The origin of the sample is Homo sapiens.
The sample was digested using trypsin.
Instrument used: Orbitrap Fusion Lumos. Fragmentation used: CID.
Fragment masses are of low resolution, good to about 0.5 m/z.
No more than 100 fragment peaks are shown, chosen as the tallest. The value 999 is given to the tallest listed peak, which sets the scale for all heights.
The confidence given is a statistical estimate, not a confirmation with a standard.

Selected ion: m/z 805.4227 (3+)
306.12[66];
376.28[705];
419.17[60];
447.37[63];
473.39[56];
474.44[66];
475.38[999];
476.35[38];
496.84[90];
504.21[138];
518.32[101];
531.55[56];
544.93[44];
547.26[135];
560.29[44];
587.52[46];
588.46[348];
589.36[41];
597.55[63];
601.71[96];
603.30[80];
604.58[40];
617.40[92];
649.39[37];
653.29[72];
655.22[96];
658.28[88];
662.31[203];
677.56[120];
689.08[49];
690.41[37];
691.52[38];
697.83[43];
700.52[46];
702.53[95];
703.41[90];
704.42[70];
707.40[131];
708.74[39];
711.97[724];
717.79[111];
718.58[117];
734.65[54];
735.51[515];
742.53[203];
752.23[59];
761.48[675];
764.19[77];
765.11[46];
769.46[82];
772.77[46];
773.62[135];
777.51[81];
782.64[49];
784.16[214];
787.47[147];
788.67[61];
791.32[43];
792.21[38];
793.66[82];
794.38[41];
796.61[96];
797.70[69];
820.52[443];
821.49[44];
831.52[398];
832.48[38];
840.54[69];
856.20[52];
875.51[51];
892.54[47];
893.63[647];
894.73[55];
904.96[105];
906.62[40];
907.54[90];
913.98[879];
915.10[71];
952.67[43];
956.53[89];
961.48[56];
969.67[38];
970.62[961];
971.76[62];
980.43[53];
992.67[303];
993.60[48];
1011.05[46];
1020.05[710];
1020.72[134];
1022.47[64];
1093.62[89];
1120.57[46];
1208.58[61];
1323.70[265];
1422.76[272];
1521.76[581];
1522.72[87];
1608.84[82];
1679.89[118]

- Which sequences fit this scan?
  [+229.1629]-DGGTFISDADDVVSAM[+15.9949]IVK[+229.1629]
Confidence: 99%
Runners-up: nothing close

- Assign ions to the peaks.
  {"376.28": "y1", "475.38": "y2", "588.46": "y3", "735.51": "y4", "893.63": "y6", "447.37": "y6 2+", "992.67": "y7", "496.84": "y7 2+", "560.29": "b4", "707.40": "b5", "820.52": "b6", "907.54": "b7", "1022.47": "b8", "1093.62": "b9", "547.26": "b9 2+", "1208.58": "b10", "1323.70": "b11", "662.31": "b11 2+", "1422.76": "b12", "711.97": "b12 2+", "1521.76": "b13", "761.48": "b13 2+", "1608.84": "b14", "1679.89": "b15", "840.54": "b15 2+", "913.98": "b16 2+", "970.62": "b17 2+", "1020.05": "b18 2+", "718.58": "y4-NH3", "875.51": "y6-H2O", "831.52": "b15-H2O 2+", "904.96": "b16-H2O 2+", "961.48": "b17-H2O 2+", "1011.05": "b18-H2O 2+", "476.35": "y2 M+1", "589.36": "y3 M+1", "821.49": "b6 M+1", "894.73": "y6 M+1", "993.60": "y7 M+1", "1522.72": "b13 M+1"}

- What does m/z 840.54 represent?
  The peak at m/z 840.54 is assigned to b15 2+, which represents the first 15 residues (DGGTFISDADDVVSA), charge 2+.